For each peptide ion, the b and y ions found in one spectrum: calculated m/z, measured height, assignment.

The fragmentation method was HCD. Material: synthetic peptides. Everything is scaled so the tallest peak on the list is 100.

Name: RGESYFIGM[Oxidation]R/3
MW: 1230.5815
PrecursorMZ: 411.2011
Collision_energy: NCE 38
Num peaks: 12
175.12 48 y1
214.13 7 b2
246.63 2 y4^2
322.15 4 y2
343.17 38 b3
379.18 85 y3
430.20 100 b4
445.22 1 y7^2
492.26 37 y4
593.27 82 b5
639.33 6 y5
740.34 22 b6

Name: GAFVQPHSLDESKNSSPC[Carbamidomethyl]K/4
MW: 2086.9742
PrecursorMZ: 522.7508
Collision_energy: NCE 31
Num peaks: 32
129.07 24 b2
147.11 15 y1
276.13 13 b3
307.14 4 y2
375.20 13 b4
404.20 22 y3
410.70 3 y7^2
422.20 1 y11^3
454.22 19 y8^2
466.23 26 b13^3
491.23 17 y4
496.90 14 y13^3
504.25 3 b14^3
518.74 15 y9^2
529.25 39 y14^3
562.27 1 b16^3
571.93 9 y15^3
576.25 3 y10^2
578.26 11 y5
604.96 20 y16^3
632.80 5 y11^2
653.98 26 y17^3
676.31 18 y12^2
692.30 25 y6
744.84 26 y13^2
793.37 100 y14^2
857.40 5 y15^2
907.43 6 y8
1036.47 4 y9
1151.50 2 y10
1264.58 2 y11
1351.62 8 y12

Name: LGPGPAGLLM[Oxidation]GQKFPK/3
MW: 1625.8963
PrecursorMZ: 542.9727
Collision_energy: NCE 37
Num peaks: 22
147.11 40 y1
171.11 21 b2
244.17 100 y2
268.17 6 b3
325.19 27 b4
391.23 22 y3
482.77 12 y8^2
493.28 22 b6
519.33 5 y4
550.30 7 b7
567.82 16 y10^2
603.34 13 y11^2
647.39 4 y5
651.87 22 y12^2
680.38 43 y13^2
704.41 28 y6
728.90 5 y14^2
757.41 6 y15^2
851.44 14 y7
964.53 12 y8
1134.63 7 y10
1205.67 5 y11

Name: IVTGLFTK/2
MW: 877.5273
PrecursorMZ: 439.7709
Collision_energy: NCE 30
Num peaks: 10
147.11 10 y1
213.16 28 b2
248.16 9 y2
333.69 2 y6^2
371.23 2 b4
395.23 11 y3
508.31 3 y4
565.33 10 y5
666.38 100 y6
765.45 20 y7

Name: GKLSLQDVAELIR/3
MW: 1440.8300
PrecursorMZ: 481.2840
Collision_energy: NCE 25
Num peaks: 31
175.12 7 y1
186.12 10 b2
201.15 1 y3^2
250.17 1 b5^2
265.67 1 y4^2
288.20 8 y2
299.21 2 b3
301.19 5 y5^2
314.19 3 b6^2
350.72 2 y6^2
371.71 10 b7^2
386.24 3 b4
401.29 22 y3
421.24 3 b8^2
456.76 1 b9^2
472.26 1 y8^2
499.32 9 b5
521.28 1 b10^2
528.81 1 y9^2
530.33 44 y4
601.37 100 y5
627.38 6 b6
628.86 1 y11^2
700.44 8 y6
742.41 46 b7
815.46 17 y7
841.48 9 b8
912.51 3 b9
943.52 1 y8
1041.56 2 b10
1154.64 1 b11

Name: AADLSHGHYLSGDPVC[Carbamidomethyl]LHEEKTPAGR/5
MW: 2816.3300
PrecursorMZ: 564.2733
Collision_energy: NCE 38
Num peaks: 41
143.08 28 b2
175.12 19 y1
200.62 34 y4^2
232.14 11 y2
258.11 31 b3
298.15 2 b6^2
303.18 30 y3
395.19 10 b8^2
400.23 100 y4
444.23 2 y8^2
458.22 1 b5
476.72 12 b9^2
498.59 9 y13^3
501.28 21 y5
512.76 24 y9^2
533.26 6 b10^2
569.30 7 y10^2
576.78 3 b11^2
595.28 3 b6
605.29 2 b12^2
629.37 13 y6
649.32 32 y11^2
652.30 4 b7
662.80 21 b13^2
698.85 9 y12^2
711.33 3 b14^2
730.33 6 b20^3
747.38 31 y13^2
758.42 16 y7
789.36 15 b8
804.89 2 y14^2
833.40 4 y15^2
876.92 7 y16^2
887.46 22 y8
933.46 2 y17^2
952.43 5 b9
1024.52 15 y9
1065.51 2 b10
1137.60 4 y10
1297.63 5 y11
1324.59 3 b13

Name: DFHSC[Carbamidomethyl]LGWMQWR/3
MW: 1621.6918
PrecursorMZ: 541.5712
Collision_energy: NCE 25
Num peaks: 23
175.12 6 y1
245.13 2 y3^2
310.65 19 y4^2
324.12 3 b5^2
361.20 17 y2
380.66 3 b6^2
400.16 5 b3
403.69 15 y5^2
409.17 4 b7^2
432.20 2 y6^2
487.19 3 b4
489.26 66 y3
502.21 20 b8^2
567.73 4 b9^2
620.30 100 y4
647.22 20 b5
680.81 1 y10^2
760.31 15 b6
806.38 27 y5
817.33 57 b7
863.40 25 y6
1003.41 26 b8
1134.45 2 b9

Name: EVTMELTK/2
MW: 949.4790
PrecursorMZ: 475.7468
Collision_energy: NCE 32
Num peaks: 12
147.11 40 y1
229.12 15 b2
248.16 69 y2
311.17 5 y5^2
330.17 3 b3
361.24 40 y3
361.69 11 y6^2
490.29 74 y4
621.33 55 y5
722.38 100 y6
804.38 8 b7
821.44 5 y7

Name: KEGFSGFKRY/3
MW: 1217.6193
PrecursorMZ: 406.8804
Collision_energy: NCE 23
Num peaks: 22
182.08 1 y1
233.64 3 y3^2
258.14 2 b2
275.14 1 b5^2
307.18 9 y4^2
315.17 1 b3
335.69 10 y5^2
338.18 5 y2
379.20 11 y6^2
452.74 5 y7^2
462.23 2 b4
466.28 9 y3
481.25 48 y8^2
519.28 1 b9^2
545.77 100 y9^2
549.27 1 b5
606.29 3 b6
613.35 3 y4
670.37 5 y5
753.36 1 b7
757.40 5 y6
904.47 1 y7

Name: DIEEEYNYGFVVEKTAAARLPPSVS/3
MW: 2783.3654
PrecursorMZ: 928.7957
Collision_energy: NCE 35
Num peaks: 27
106.05 7 y1
205.12 7 y2
229.12 100 b2
358.16 45 b3
389.20 9 y4
486.26 85 y5
599.34 12 y6
599.35 12 y12^2
616.25 12 b5
713.41 6 y14^2
755.44 11 y7
762.94 8 y15^2
826.48 18 y8
836.48 9 y16^2
864.99 19 y17^2
897.52 27 y9
946.52 23 y18^2
968.55 30 y10
1003.54 22 y19^2
1069.60 34 y11
1085.07 31 y20^2
1149.59 18 y21^2
1197.69 19 y12
1214.11 12 y22^2
1278.63 8 y23^2
1326.74 21 y13
1425.81 13 y14

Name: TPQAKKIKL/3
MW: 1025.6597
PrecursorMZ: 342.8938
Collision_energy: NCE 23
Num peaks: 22
132.10 1 y1
199.11 1 b2
251.19 1 y4^2
260.20 2 y2
263.65 1 b5^2
315.24 1 y5^2
327.17 1 b3
327.70 1 b6^2
350.76 2 y6^2
373.28 1 y3
384.24 1 b7^2
398.20 1 b4
414.79 7 y7^2
448.29 5 b8^2
463.31 100 y8^2
501.38 2 y4
526.30 1 b5
629.47 1 y5
654.39 1 b6
700.51 3 y6
767.48 1 b7
828.57 1 y7

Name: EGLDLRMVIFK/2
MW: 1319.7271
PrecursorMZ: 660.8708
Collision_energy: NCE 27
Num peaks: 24
147.11 48 y1
187.07 6 b2
294.18 100 y2
300.16 1 b3
407.27 20 y3
408.21 1 b7^2
415.18 12 b4
453.78 35 y7^2
457.74 14 b8^2
506.33 2 y4
511.30 2 y8^2
514.28 9 b9^2
567.84 7 y9^2
596.35 36 y10^2
637.37 6 y5
684.37 4 b6
793.48 5 y6
815.41 7 b7
906.56 23 y7
914.48 40 b8
1021.59 7 y8
1027.56 98 b9
1174.63 42 b10
1191.69 2 y10

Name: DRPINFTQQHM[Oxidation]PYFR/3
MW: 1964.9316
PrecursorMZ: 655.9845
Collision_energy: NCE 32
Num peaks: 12
175.12 29 y1
272.14 14 b2
372.20 12 b6^2
582.30 100 y4
596.32 76 b5
619.31 29 b10^2
692.82 18 b11^2
729.34 27 y5
743.38 25 b6
866.40 23 y6
994.46 13 y7
1100.55 33 b9

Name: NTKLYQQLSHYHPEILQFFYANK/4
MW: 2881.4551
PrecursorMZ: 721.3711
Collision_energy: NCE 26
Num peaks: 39
147.11 11 y1
216.10 11 b2
261.16 20 y2
332.19 18 y3
395.20 7 y6^2
438.73 11 b7^2
457.28 7 b4
459.23 10 y7^2
495.26 31 y4
515.77 9 y8^2
580.62 90 b14^3
607.32 10 b10^2
618.32 100 b15^3
642.32 53 y5
656.01 36 b16^3
685.36 62 y11^2
688.85 6 b11^2
698.70 58 b17^3
712.36 12 y17^3
747.72 10 b18^3
748.40 21 b6
757.38 79 b12^2
789.39 74 y6
809.40 9 y19^3
835.42 5 y13^2
870.43 35 b14^2
876.46 18 b7
889.80 32 y21^3
903.95 11 y14^2
917.45 64 y7
926.97 40 b15^2
947.47 31 y15^2
983.51 40 b16^2
1004.01 14 y16^2
1030.54 31 y8
1047.54 29 b17^2
1121.08 22 b18^2
1143.62 17 y9
1194.61 10 b19^2